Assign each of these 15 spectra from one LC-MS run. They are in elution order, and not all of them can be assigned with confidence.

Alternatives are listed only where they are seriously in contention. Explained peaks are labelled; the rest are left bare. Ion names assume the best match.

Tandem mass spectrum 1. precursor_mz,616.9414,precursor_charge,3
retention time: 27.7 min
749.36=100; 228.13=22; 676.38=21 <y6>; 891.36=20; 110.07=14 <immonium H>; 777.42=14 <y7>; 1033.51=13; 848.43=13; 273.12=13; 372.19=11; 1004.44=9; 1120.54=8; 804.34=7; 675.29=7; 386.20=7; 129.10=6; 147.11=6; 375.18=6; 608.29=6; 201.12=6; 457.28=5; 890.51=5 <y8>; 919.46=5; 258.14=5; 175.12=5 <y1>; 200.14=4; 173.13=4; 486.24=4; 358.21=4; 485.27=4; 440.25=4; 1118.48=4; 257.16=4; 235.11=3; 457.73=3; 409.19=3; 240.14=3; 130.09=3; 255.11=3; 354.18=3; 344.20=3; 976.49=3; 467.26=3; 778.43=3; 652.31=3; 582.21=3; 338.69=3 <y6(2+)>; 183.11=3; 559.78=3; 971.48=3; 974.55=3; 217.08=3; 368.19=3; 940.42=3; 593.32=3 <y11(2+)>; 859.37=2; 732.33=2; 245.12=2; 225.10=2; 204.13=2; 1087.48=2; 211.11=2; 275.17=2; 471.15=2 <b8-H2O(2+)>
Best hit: HNNC[Trioxidation]M[Oxidation]ASHLTPAVYAR
P(correct): 35%
Precursor neutral mass: 1847.802 Da

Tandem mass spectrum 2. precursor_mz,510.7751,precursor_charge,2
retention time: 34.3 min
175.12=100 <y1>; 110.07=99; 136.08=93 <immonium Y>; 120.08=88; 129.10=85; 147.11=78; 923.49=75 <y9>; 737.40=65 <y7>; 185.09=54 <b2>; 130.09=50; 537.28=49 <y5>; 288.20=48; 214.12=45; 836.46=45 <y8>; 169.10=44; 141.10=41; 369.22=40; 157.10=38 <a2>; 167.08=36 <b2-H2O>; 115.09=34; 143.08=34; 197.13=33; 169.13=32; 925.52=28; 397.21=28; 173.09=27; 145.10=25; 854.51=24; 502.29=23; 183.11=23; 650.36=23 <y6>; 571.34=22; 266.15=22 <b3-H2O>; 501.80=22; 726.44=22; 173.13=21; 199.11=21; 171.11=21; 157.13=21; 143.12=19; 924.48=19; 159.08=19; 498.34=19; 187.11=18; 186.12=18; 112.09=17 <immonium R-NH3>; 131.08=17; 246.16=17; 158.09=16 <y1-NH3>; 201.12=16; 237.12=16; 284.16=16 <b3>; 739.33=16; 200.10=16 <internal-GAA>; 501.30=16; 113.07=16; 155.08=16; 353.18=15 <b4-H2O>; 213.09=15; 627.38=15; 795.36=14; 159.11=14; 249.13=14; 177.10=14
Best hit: PSVSLGAAYR
P(correct): 99%
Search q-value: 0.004
Precursor neutral mass: 1019.536 Da

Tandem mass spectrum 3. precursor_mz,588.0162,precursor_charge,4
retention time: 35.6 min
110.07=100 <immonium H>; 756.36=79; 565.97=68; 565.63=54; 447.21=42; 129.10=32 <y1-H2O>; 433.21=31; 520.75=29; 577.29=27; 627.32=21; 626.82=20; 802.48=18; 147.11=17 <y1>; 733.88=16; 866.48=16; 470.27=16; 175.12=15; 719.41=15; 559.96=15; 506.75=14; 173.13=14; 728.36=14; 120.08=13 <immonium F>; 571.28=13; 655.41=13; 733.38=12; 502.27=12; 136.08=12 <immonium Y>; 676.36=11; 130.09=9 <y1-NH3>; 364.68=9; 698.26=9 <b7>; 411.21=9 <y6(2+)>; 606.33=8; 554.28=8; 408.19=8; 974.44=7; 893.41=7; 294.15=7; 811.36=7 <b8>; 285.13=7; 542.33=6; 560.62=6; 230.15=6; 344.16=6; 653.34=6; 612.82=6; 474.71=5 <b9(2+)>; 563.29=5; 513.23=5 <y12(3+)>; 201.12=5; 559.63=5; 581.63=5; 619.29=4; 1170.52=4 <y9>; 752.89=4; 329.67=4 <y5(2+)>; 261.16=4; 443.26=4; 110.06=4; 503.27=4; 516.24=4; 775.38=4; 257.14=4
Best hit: ASEHASDIHMVSFDYHQM[Oxidation]VK at M+1
P(correct): 75%
Precursor neutral mass: 2348.036 Da (M+1 peak)

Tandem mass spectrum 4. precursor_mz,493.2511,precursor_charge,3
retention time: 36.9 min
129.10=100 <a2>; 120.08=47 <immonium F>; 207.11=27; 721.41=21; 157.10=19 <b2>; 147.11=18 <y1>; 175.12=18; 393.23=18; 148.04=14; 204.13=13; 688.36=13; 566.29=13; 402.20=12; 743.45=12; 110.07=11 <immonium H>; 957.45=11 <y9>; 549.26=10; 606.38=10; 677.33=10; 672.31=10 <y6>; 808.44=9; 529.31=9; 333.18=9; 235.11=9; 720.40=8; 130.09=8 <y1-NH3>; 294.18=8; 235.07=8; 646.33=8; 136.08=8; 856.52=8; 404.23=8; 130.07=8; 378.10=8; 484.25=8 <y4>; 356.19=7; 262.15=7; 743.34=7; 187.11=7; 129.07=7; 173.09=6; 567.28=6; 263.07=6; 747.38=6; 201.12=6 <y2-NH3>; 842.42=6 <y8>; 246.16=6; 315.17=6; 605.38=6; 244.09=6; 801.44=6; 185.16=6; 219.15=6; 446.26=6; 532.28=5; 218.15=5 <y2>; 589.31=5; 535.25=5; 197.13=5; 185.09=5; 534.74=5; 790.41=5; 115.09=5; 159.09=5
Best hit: GVSFKDVAGMHEAK at M+2
P(correct): 99%
Protein match: Mitochondrial inner membrane m-AAA protease component paraplegin (SPG7, Q9UQ90)
Precursor neutral mass: 1476.731 Da (M+2 peak)

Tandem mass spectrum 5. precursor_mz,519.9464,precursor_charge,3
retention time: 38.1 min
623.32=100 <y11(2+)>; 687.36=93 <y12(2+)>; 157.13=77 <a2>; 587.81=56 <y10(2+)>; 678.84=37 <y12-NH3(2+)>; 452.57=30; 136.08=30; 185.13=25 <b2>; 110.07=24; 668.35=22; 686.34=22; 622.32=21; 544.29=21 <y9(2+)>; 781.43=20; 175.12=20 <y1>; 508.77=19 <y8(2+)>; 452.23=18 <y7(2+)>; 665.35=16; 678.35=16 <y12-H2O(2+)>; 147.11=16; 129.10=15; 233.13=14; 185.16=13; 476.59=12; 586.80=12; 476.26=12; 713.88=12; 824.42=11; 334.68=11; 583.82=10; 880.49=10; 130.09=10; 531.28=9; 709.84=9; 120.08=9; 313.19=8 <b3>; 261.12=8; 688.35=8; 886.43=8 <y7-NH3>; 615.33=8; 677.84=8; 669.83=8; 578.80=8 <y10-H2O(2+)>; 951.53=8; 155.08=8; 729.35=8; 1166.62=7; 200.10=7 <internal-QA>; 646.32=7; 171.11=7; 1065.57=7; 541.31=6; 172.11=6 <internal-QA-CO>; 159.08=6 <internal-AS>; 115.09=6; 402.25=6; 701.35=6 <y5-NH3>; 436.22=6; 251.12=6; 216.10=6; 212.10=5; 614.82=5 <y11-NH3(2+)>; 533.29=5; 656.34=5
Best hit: ALQASALNAW[Oxidation]RGQR
P(correct): 70%
Precursor neutral mass: 1556.817 Da

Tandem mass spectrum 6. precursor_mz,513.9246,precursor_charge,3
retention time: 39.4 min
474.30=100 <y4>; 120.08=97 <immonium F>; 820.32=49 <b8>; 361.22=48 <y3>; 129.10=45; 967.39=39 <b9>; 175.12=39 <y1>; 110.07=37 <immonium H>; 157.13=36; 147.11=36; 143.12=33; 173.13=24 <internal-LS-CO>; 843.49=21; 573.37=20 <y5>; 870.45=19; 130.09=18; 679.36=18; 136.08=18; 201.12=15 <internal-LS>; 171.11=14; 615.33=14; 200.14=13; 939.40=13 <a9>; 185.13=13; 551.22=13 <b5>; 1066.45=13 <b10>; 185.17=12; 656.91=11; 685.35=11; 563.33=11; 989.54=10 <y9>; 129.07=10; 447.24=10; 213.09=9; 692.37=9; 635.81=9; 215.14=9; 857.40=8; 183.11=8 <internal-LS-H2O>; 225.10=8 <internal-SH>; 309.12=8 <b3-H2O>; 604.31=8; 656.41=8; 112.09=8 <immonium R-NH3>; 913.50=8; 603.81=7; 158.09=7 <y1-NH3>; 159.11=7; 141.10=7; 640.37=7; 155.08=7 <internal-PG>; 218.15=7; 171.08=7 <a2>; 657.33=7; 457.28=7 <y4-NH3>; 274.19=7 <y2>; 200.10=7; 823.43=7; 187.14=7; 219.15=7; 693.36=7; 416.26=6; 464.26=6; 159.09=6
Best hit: ES[Dehydrated]QSHPGDFVLSVR
P(correct): 45%
Alternative assignments: E[Dehydrated]SQSHPGDFVLSVR - 35%; ESQS[Dehydrated]HPGDFVLSVR - 5%
The peaks do not settle the modification site.
Precursor neutral mass: 1538.752 Da

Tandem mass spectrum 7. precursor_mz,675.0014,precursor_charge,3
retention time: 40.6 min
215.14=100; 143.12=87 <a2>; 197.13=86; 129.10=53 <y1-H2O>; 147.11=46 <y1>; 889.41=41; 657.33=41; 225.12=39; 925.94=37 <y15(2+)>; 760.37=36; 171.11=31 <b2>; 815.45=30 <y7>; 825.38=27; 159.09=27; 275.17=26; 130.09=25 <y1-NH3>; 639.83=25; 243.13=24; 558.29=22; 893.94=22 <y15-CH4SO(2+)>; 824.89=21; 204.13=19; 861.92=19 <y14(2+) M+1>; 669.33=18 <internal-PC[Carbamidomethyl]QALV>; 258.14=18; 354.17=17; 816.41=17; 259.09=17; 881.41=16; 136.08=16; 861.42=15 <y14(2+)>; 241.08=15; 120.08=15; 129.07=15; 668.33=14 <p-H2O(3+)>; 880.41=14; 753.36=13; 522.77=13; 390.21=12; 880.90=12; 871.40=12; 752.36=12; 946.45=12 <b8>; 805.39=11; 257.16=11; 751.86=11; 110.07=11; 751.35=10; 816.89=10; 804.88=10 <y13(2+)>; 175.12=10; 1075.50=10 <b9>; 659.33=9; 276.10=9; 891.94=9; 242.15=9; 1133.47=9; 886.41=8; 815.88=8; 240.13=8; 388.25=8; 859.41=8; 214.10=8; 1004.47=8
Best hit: AVELM[Oxidation]ERTEMPC[Carbamidomethyl]QALVK at M+2
P(correct): 85%
Alternative assignments: AVELMERTEM[Oxidation]PC[Carbamidomethyl]QALVK at M+2 - 5%
The peaks do not settle the modification site.
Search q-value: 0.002
Protein match: Cytoskeleton-associated protein 5 (Ckap5, A2AGT5)
Precursor neutral mass: 2021.982 Da (M+2 peak)

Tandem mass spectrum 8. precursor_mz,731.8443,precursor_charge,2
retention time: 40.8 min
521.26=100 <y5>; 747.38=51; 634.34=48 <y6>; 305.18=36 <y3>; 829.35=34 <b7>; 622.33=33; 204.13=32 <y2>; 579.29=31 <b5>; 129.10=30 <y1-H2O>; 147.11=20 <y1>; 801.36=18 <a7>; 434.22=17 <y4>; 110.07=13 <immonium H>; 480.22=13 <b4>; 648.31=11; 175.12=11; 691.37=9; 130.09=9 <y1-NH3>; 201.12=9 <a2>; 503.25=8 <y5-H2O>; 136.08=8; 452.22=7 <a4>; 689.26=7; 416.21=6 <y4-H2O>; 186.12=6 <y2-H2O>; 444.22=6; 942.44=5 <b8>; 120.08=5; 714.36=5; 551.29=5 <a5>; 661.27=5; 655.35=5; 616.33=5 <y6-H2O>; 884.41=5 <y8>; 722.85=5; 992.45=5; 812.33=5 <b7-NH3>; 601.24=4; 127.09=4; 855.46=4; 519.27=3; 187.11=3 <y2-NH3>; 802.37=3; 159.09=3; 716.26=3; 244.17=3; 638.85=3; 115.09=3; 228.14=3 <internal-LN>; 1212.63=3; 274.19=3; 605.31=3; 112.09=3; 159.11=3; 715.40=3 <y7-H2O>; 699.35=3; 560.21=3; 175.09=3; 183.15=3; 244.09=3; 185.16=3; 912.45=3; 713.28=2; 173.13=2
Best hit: DLNHVC[Trioxidation]VISETGK
P(correct): 90%
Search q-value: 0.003
Precursor neutral mass: 1461.674 Da

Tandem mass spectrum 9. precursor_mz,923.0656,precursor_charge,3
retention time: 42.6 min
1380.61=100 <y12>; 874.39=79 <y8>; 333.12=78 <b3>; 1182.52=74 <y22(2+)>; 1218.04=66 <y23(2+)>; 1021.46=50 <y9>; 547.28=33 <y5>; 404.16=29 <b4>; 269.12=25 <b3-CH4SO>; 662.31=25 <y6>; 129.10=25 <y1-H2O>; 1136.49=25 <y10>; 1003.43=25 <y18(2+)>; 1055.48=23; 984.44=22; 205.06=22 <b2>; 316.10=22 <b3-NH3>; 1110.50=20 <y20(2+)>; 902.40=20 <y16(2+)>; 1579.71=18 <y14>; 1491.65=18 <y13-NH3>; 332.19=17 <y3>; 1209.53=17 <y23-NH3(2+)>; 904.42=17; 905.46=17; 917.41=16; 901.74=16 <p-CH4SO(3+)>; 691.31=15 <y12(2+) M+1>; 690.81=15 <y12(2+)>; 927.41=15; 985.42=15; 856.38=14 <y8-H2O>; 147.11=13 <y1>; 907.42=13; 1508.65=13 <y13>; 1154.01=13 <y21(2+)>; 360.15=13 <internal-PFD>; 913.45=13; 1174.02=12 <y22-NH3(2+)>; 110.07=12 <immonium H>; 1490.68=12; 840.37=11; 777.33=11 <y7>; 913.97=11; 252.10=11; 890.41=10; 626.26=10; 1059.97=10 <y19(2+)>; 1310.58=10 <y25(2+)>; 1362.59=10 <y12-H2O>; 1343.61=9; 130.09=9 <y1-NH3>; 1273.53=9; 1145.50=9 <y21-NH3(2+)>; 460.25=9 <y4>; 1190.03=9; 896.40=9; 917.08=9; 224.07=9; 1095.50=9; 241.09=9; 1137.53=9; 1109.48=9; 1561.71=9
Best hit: M[Oxidation]GQAGSTISN[Deamidated]SHAQPFDFPDDSQNAK
P(correct): 95%
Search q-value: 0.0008
Protein match: Gap junction alpha-1 protein (Gja1, P23242)
Precursor neutral mass: 2766.175 Da

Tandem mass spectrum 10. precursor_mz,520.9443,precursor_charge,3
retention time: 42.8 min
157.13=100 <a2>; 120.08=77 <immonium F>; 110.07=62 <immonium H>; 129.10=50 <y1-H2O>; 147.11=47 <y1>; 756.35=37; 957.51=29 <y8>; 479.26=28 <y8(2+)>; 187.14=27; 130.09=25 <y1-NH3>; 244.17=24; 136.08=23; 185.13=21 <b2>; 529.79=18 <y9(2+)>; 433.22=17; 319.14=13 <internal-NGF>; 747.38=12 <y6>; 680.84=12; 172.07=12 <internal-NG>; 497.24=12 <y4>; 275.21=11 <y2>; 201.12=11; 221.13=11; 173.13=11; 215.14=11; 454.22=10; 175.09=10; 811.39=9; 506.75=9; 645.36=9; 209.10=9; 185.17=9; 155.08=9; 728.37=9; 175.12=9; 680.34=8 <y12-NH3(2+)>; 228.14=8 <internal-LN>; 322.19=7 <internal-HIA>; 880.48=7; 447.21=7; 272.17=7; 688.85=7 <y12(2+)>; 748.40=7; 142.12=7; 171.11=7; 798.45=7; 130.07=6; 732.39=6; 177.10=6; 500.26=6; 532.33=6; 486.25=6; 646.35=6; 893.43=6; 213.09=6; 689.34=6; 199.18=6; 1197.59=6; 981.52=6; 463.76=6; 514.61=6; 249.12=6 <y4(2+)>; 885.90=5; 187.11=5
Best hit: ALNGFTPLHIAC[Trioxidation]KK
P(correct): 90%
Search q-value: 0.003
Precursor neutral mass: 1559.811 Da

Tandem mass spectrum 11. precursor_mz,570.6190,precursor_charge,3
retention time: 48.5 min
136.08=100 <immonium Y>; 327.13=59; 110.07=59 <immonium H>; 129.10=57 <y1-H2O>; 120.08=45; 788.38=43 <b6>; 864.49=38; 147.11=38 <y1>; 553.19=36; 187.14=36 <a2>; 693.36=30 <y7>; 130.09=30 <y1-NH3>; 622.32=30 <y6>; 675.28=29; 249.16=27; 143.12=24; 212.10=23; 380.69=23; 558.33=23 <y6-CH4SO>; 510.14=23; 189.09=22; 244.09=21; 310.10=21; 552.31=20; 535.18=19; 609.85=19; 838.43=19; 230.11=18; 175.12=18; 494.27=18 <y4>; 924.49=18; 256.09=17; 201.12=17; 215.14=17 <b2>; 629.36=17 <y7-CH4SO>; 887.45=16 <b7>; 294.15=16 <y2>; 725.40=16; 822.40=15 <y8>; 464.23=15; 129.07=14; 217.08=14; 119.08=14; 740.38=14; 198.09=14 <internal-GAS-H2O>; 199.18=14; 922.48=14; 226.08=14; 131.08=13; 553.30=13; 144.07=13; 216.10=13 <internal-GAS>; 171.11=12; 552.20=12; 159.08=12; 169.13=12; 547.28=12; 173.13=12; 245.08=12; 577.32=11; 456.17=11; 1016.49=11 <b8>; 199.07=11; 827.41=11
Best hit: TIC[Carbamidomethyl]HYIVEAGASLM[Oxidation]K at M+1
P(correct): 99%
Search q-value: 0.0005
Precursor neutral mass: 1708.835 Da (M+1 peak)

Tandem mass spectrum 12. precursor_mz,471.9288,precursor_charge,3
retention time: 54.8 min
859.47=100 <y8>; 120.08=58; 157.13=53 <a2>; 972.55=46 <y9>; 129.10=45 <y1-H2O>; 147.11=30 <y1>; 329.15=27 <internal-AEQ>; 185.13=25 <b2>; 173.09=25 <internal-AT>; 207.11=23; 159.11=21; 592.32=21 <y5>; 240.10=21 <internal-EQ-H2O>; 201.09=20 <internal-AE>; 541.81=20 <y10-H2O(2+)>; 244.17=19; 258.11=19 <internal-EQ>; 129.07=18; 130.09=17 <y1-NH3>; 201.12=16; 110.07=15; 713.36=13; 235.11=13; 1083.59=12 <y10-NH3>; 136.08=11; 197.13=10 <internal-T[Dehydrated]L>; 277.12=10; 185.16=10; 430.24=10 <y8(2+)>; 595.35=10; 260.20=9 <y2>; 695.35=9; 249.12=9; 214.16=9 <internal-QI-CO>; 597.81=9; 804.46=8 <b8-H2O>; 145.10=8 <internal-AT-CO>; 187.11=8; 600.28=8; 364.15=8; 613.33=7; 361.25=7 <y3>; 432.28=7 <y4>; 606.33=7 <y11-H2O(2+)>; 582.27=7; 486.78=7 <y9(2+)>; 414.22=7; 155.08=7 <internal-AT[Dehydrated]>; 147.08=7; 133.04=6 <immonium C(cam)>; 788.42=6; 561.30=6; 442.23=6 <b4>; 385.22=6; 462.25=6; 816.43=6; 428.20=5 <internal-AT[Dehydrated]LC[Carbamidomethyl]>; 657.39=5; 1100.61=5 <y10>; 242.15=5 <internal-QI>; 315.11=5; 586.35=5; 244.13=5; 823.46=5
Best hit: LAEQIAT[Dehydrated]LC[Carbamidomethyl]ATLK
P(correct): 85%
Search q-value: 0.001
Protein match: Syntaxin-binding protein 1 (STXBP1, P61764)
Precursor neutral mass: 1412.765 Da

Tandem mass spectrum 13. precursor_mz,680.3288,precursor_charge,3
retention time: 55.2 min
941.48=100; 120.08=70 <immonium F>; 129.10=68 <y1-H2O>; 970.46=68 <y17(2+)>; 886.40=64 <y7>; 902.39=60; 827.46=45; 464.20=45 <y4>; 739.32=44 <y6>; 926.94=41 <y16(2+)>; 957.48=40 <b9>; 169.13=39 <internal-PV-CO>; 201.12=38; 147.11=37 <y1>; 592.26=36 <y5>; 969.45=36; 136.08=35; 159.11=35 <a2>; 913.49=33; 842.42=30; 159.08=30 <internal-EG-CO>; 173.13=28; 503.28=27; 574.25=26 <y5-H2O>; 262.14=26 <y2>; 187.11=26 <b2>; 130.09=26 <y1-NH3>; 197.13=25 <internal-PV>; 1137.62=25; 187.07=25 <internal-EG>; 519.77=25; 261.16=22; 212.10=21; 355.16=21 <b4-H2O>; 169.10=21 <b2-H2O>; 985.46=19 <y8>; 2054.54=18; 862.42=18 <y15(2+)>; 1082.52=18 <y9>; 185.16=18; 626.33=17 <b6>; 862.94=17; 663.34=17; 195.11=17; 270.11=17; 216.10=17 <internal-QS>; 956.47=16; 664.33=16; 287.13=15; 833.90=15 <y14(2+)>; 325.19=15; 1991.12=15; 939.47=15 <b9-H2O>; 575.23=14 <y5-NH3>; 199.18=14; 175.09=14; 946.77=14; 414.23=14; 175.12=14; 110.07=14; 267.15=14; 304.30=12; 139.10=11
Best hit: VSEGPRP[Oxidation]FAPVFFQSDDK
P(correct): 30%
Alternative assignments: VSEGP[Oxidation]RPFAPVFFQSDDK - 5%
The peaks do not settle the modification site.
Precursor neutral mass: 2037.965 Da

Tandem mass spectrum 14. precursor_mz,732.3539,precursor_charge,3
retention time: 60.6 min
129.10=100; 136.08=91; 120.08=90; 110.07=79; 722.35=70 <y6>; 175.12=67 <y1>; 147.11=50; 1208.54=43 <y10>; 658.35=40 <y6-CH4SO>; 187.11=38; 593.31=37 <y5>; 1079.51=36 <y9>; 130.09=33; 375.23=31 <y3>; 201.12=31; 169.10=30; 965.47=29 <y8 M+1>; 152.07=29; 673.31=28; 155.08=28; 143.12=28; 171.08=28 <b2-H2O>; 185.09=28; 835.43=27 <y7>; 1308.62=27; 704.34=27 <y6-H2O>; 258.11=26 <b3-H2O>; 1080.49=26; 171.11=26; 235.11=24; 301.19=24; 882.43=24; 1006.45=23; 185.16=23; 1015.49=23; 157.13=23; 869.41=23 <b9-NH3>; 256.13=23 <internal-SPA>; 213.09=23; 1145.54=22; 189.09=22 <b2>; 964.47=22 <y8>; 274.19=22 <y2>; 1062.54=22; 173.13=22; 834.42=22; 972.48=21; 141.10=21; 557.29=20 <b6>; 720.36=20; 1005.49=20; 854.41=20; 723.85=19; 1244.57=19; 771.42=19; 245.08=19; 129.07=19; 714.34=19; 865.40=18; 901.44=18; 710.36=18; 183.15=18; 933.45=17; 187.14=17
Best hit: TSSPAIQNSVEDELEM[Oxidation]ATVR at M+2
P(correct): 98%
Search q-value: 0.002
Precursor neutral mass: 2194.040 Da (M+2 peak)

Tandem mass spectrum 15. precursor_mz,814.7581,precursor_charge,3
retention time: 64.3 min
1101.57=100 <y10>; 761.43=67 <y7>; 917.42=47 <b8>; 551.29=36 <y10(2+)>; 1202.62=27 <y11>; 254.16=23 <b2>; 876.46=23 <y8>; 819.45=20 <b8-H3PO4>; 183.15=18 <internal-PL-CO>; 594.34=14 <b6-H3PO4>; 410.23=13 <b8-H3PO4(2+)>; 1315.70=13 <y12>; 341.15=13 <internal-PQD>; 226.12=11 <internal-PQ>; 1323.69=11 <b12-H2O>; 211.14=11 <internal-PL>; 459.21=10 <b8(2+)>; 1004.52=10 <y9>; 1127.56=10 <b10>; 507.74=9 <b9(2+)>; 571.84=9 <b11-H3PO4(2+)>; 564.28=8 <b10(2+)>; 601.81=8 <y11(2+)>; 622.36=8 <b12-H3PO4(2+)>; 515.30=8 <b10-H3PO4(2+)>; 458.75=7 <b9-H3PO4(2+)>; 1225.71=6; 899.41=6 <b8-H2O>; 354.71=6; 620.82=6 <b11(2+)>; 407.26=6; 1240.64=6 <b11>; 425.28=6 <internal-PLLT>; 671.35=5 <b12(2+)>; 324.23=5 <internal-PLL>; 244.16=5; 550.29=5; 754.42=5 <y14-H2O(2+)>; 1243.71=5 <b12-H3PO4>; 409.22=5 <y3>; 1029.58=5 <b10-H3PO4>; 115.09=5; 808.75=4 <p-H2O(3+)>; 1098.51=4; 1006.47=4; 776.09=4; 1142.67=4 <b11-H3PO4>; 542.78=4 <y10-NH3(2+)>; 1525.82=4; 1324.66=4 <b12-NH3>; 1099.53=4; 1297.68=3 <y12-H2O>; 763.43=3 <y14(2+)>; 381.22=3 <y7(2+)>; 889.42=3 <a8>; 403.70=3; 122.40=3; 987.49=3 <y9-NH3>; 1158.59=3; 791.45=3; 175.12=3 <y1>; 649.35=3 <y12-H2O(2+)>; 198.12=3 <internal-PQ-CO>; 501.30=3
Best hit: RPGTLS[Phospho]PQPLLTPQDPAALSFR
P(correct): 85%
Alternative assignments: RPGT[Phospho]LSPQPLLTPQDPAALSFR - 10%
The peaks do not settle the modification site.
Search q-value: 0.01
Protein match: Purkinje cell protein 2 (Pcp2, P12660)
Precursor neutral mass: 2441.252 Da

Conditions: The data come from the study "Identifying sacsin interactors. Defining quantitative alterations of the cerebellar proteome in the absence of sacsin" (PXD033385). The study covers Homo sapiens and Mus musculus. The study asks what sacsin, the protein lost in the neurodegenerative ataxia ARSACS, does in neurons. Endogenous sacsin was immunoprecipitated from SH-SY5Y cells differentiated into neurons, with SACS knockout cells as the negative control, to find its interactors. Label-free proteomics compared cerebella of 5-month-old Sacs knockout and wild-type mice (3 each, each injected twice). The proteins underwent trypsin digestion. Method used for fragmentation: HCD.